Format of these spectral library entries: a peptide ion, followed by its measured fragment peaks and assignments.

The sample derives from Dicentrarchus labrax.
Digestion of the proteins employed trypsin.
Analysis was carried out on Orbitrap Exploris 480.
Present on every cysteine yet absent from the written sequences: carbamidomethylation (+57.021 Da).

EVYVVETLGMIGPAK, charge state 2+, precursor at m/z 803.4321
[120.081,9%]
[129.102,9%] [y1-H2O]
[130.086,4%] [y1-NH3]
[136.076,100%] [immonium Y]
[147.113,9%] [y1]
[157.133,7%]
[171.149,6%] [int. VV-CO]
[175.119,4%]
[183.112,12%]
[185.128,6%]
[199.144,4%] [int. VV]
[201.123,61%] [a2]
[211.108,11%] [b2-H2O]
[226.118,5%] [int. GPA]
[229.118,69%] [b2]
[235.144,33%] [int. VY-CO]
[244.092,4%]
[263.139,29%] [int. VY]
[315.202,22%] [y3]
[328.185,7%] [int. VVE]
[346.176,7%]
[347.162,5%]
[362.207,6%] [int. VYV]
[372.224,68%] [y4]
[374.171,29%] [b3-H2O]
[392.181,64%] [b3]
[445.245,10%]
[446.239,4%]
[463.255,11%] [a4]
[467.171,6%]
[473.237,16%] [b4-H2O]
[485.308,24%] [y5]
[491.250,29%] [b4]
[572.302,5%] [b5-H2O]
[590.322,6%] [b5]
[616.346,13%] [y6]
[630.234,7%]
[649.333,5%]
[660.361,4%]
[660.864,10%]
[661.374,7%]
[673.370,57%] [y7]
[748.397,6%]
[786.458,24%] [y8]
[870.489,6%]
[887.502,41%] [y9]
[889.492,3%]
[890.387,6%]
[934.965,4%]
[961.430,4%]
[991.489,7%]
[998.540,12%] [y10-H2O]
[1016.544,69%] [y10]
[1062.517,5%]
[1088.596,6%]
[1089.582,4%]
[1090.479,5%]
[1097.595,6%] [y11-H2O]
[1098.618,6%]
[1115.612,90%] [y11]
[1131.541,4%]
[1159.616,4%]
[1214.682,27%] [y12]
[1377.750,16%] [y13]
Conf.: 0.99

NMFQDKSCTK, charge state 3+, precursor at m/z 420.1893
[120.081,31%] [immonium F]
[129.102,100%] [y1-H2O]
[130.066,4%]
[130.086,20%] [y1-NH3]
[131.118,4%]
[145.097,4%]
[147.113,29%] [y1]
[153.066,6%]
[157.134,6%]
[158.093,4%]
[159.059,5%]
[165.102,8%]
[170.093,14%]
[175.119,24%]
[216.134,6%]
[218.096,6%] [a2]
[239.113,8%] [y4-H2O 2+]
[242.186,13%]
[246.126,4%]
[254.612,5%]
[260.197,13%]
[274.123,5%]
[276.133,8%]
[286.611,11%]
[286.711,5%]
[290.146,8%]
[312.124,6%]
[333.645,4%]
[344.123,4%]
[347.642,5%]
[355.270,4%]
[359.104,7%]
[366.189,4%]
[369.681,8%] [y6 2+]
[378.833,4%]
[388.291,11%]
[392.887,9%]
[398.889,9%]
[401.177,4%]
[403.165,6%]
[407.168,7%]
[411.725,10%]
[416.191,4%]
[424.701,13%] [y7-H2O 2+]
[425.183,40%]
[425.697,9%]
[433.704,6%] [y7 2+]
[458.267,7%]
[489.720,7%]
[495.222,12%] [y4]
[501.375,19%]
[507.238,9%] [y8 2+]
[572.213,4%]
[572.412,10%]
[594.330,4%]
[610.284,8%]
[618.294,17%]
[623.328,5%] [y5]
[687.243,14%]
[687.436,7%]
[738.349,21%] [y6]
[758.277,4%]
[849.381,4%] [y7-NH3]
[871.368,4%]
Conf.: 0.99

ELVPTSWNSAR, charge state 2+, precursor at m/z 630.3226
[120.081,22%]
[129.102,97%]
[130.086,10%]
[131.081,3%]
[136.076,48%]
[145.097,7%]
[147.113,21%]
[155.081,3%]
[159.076,8%]
[169.133,5%]
[171.113,8%]
[175.119,10%] [y1]
[197.128,14%]
[199.107,8%]
[215.139,38%] [a2]
[225.124,10%] [b2-H2O]
[243.134,52%] [b2]
[260.143,8%]
[260.196,13%]
[275.171,4%]
[283.144,22%]
[311.138,5%]
[342.201,4%] [b3]
[374.241,5%]
[432.190,3%]
[434.168,4%]
[439.232,3%]
[447.230,5%] [y4]
[456.318,42%]
[459.725,32%] [y8 2+]
[519.258,3%]
[547.253,4%]
[552.321,5%]
[565.831,23%]
[633.305,7%] [y5]
[675.346,4%]
[681.356,11%]
[683.443,4%]
[693.303,4%]
[720.342,20%] [y6]
[736.403,5%]
[736.894,8%]
[743.375,4%]
[750.367,4%]
[778.390,3%]
[794.443,12%]
[806.386,14%]
[821.392,16%] [y7]
[830.518,7%]
[871.451,5%]
[900.434,4%] [y8-H2O]
[901.414,5%] [y8-NH3]
[902.448,3%]
[918.442,100%] [y8]
[923.485,9%]
[945.532,5%]
[946.523,4%]
[947.525,13%]
[984.520,4%]
[985.509,3%]
[1002.557,54%]
[1017.511,7%] [y9]
[1102.544,7%]
[1130.651,8%]
Conf.: 0.99

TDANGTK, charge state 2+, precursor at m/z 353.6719
[129.066,53%]
[129.103,100%] [y1-H2O]
[130.087,51%] [y1-NH3]
[147.113,62%] [y1]
[158.092,8%]
[171.076,10%]
[171.113,7%]
[175.119,43%]
[181.060,11%]
[189.087,8%] [a2]
[198.088,18%]
[199.071,6%] [b2-H2O]
[199.108,10%]
[208.108,7%]
[217.080,8%] [b2]
[222.088,10%]
[225.096,6%]
[226.083,45%]
[230.152,7%] [y2-H2O]
[234.098,7%]
[235.084,7%]
[235.118,26%]
[248.162,21%] [y2]
[258.120,12%]
[262.091,12%]
[268.977,11%]
[281.632,6%]
[285.010,73%]
[290.170,8%]
[294.649,6%]
[303.051,12%]
[303.654,46%]
[304.151,15%]
[305.180,6%] [y3]
[318.116,7%]
[327.202,6%]
[327.693,10%]
[331.124,6%]
[331.207,6%]
[333.179,11%]
[335.144,14%]
[336.168,8%]
[337.148,20%]
[345.215,47%]
[345.660,12%]
[345.702,14%]
[346.112,11%]
[346.211,7%]
[363.143,37%]
[373.079,6%]
[375.231,7%]
[451.230,7%]
[457.288,8%]
[460.192,9%]
[464.260,9%]
[466.245,17%]
[482.271,9%]
[490.260,15%] [y5]
[533.247,7%]
[543.231,8%]
[561.234,9%]
[562.254,8%]
[579.343,24%]
[605.292,24%] [y6]
Conf.: 0.95

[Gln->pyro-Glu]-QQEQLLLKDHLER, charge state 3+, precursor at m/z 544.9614
[120.081,13%]
[129.066,42%]
[129.102,100%]
[131.081,28%]
[136.076,12%]
[147.113,11%]
[159.076,44%]
[159.092,10%]
[175.119,37%] [y1]
[187.144,8%]
[195.075,9%]
[197.128,9%]
[199.108,8%]
[199.180,17%] [int. LL-CO]
[212.103,22%] [a2]
[215.139,12%]
[227.176,9%] [int. LL]
[240.098,59%] [b2]
[258.109,16%] [int. QE]
[277.656,10%] [y4 2+]
[286.139,7%]
[288.119,40%]
[304.161,13%] [y2]
[352.114,7%] [b3-NH3]
[353.181,9%]
[369.139,19%] [b3]
[386.167,9%] [int. QEQ]
[399.216,32%] [y6 2+]
[416.578,9%]
[417.247,19%] [y3]
[455.759,43%] [y7 2+]
[459.260,8%]
[480.170,7%] [b4-NH3]
[497.199,11%] [b4]
[512.303,47%] [y8 2+]
[526.295,8%]
[533.613,9%]
[539.287,11%] [precursor-NH3 3+]
[554.304,26%] [y4]
[559.321,9%]
[568.842,34%] [y9 2+]
[610.281,8%] [b5]
[623.868,9%] [y10-H2O 2+]
[624.360,26%] [y10-NH3 2+]
[630.360,13%]
[632.874,10%] [y10 2+]
[643.342,29%]
[669.330,38%] [y5]
[679.878,10%]
[687.378,78%]
[697.395,19%] [y11 2+]
[702.351,9%]
[702.864,8%]
[766.883,8%]
[767.382,9%]
[772.440,8%]
[797.426,28%] [y6]
[800.465,28%]
[871.426,7%]
[910.509,20%] [y7]
[929.502,11%]
[935.424,13%]
[961.490,16%]
[1023.602,11%] [y8]
Conf.: 0.99